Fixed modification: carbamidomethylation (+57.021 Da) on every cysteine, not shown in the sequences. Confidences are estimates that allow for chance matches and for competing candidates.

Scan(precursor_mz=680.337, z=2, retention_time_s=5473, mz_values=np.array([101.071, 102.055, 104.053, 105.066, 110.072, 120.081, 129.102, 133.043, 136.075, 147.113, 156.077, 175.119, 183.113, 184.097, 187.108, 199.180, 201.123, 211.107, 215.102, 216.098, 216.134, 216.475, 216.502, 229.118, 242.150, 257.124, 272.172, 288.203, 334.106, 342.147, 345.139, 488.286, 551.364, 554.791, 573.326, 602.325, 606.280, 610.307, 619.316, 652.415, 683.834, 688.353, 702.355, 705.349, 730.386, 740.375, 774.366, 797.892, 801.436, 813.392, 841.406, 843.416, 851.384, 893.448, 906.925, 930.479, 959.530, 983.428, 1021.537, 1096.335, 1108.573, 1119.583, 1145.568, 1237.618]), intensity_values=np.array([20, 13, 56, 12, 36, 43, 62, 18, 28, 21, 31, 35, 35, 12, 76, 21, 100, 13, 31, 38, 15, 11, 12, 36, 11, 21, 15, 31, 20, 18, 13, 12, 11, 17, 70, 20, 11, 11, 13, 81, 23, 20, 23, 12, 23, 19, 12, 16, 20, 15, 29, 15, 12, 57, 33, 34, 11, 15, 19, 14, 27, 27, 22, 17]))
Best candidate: DVSQELDPDTLK (confidence 0.99)
Mods: none; Formula: C57H94N14O24; Intensity explained: 23%; Bonds covered: 6 of 11; Protein: Islet cell autoantigen 1-like protein (ICA1L, Q8NDH6); Residues: 168-179; Residues the ladder does not order: D1-V2, S3-Q4, P8-L11
Annotation: [(101.071, "imm Q"), (102.055, "imm E"), (129.102, "y1-H2O"), (147.113, "y1"), (187.108, "a2"), (215.102, "b2"), (573.326, "y5"), (688.353, "y6"), (801.436, "y7"), (930.479, "y8"), (1145.568, "y10")]
Likely interfering peptide: EVMSDLEESKYQNAELR (3+), giving y1 175.119, b2 229.118, y2 288.203, y4 488.286, y5 602.325, y6 730.386, y7 893.448, y8 1021.537, y9 1108.573, y10 1237.618

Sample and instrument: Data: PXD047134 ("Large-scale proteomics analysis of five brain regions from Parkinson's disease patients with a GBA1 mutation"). Biological source: Homo sapiens. Digestion: trypsin. The measurements used Q Exactive HF as the mass spectrometer and HCD for fragmentation.